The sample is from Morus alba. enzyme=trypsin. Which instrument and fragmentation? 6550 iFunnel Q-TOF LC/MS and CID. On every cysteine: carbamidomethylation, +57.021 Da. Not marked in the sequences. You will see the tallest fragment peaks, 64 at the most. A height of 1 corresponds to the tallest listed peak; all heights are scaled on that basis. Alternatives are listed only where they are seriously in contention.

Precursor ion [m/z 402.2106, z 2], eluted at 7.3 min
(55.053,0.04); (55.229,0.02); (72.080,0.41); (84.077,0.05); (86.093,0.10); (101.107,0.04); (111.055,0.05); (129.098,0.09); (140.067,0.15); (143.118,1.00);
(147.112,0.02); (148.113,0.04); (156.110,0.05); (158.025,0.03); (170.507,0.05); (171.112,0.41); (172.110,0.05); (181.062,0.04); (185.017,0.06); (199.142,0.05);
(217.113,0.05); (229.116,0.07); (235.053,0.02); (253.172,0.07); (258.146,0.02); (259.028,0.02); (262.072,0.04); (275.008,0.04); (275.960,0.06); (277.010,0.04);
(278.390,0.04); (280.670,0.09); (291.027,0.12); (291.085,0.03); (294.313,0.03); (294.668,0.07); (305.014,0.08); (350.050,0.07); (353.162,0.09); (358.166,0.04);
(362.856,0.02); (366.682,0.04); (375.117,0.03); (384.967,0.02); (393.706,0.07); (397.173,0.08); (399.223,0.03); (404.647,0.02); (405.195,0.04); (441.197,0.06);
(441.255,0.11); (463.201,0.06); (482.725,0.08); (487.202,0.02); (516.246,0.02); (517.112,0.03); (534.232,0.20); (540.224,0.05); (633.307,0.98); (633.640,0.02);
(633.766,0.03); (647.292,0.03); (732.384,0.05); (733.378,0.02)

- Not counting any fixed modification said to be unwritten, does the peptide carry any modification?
  No modifications to list.

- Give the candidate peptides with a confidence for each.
  AVVEEEK (prob. 0.95)

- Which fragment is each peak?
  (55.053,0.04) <n/a>; (55.229,0.02) <n/a>; (72.080,0.41) <V immonium>; (84.077,0.05) <n/a>; (86.093,0.10) <n/a>; (101.107,0.04) <K immonium>; (111.055,0.05) <n/a>; (129.098,0.09) <n/a>; (140.067,0.15) <n/a>; (143.118,1.00) <a2>;
(147.112,0.02) <y1>; (148.113,0.04) <n/a>; (156.110,0.05) <n/a>; (158.025,0.03) <n/a>; (170.507,0.05) <n/a>; (171.112,0.41) <b2>; (172.110,0.05) <n/a>; (181.062,0.04) <n/a>; (185.017,0.06) <n/a>; (199.142,0.05) <int VV>;
(217.113,0.05) <n/a>; (229.116,0.07) <int VE>; (235.053,0.02) <n/a>; (253.172,0.07) <n/a>; (258.146,0.02) <y2-H2O>; (259.028,0.02) <n/a>; (262.072,0.04) <n/a>; (275.008,0.04) <n/a>; (275.960,0.06) <n/a>; (277.010,0.04) <n/a>;
(278.390,0.04) <n/a>; (280.670,0.09) <n/a>; (291.027,0.12) <n/a>; (291.085,0.03) <n/a>; (294.313,0.03) <n/a>; (294.668,0.07) <n/a>; (305.014,0.08) <n/a>; (350.050,0.07) <n/a>; (353.162,0.09) <n/a>; (358.166,0.04) <n/a>;
(362.856,0.02) <n/a>; (366.682,0.04) <n/a>; (375.117,0.03) <n/a>; (384.967,0.02) <n/a>; (393.706,0.07) <n/a>; (397.173,0.08) <n/a>; (399.223,0.03) <b4>; (404.647,0.02) <n/a>; (405.195,0.04) <y3>; (441.197,0.06) <n/a>;
(441.255,0.11) <n/a>; (463.201,0.06) <n/a>; (482.725,0.08) <n/a>; (487.202,0.02) <int VEEE>; (516.246,0.02) <n/a>; (517.112,0.03) <n/a>; (534.232,0.20) <y4>; (540.224,0.05) <n/a>; (633.307,0.98) <y5>; (633.640,0.02) <n/a>;
(633.766,0.03) <n/a>; (647.292,0.03) <n/a>; (732.384,0.05) <y6>; (733.378,0.02) <n/a>

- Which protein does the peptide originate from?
  Patellin-3 (L484_008304, W9RNQ0, Morus notabilis), residues 73 to 79.

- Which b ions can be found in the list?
  b2 and b4.

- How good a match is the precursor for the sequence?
  A theoretical m/z of 402.2109 puts the error at -0.7 ppm.

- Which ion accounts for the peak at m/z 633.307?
  The ion at m/z 633.307 is y5, corresponding to the last 5 residues (VEEEK), charge 1+.